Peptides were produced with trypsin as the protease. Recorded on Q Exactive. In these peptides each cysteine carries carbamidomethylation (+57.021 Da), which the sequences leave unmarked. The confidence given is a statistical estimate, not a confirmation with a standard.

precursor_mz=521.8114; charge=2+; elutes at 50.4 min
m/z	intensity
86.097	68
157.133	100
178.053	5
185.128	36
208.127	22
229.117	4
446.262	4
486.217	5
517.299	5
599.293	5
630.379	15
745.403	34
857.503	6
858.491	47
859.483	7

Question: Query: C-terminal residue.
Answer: Lysine, symbol K.

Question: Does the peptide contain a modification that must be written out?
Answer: No, nothing to report.

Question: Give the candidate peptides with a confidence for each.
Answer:
#1 AILDLADALK | 99%

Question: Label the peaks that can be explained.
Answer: [(157.133, "a(2)"), (86.097, "immonium L/I"), (858.491, "y(8)"), (185.128, "b(2)"), (745.403, "y(7)"), (630.379, "y(6)"), (517.299, "y(5)"), (229.117, "int LD"), (446.262, "y(4)")]

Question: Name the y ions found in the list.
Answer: y4, y5, y6, y7 and y8.

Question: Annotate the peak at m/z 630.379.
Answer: What appears at m/z 630.379 is y(6), namely the last 6 residues (LADALK), charge 1+.

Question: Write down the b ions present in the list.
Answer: b2.

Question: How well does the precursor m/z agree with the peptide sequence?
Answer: The m/z calculates to 521.8108, so the error is +1.2 ppm.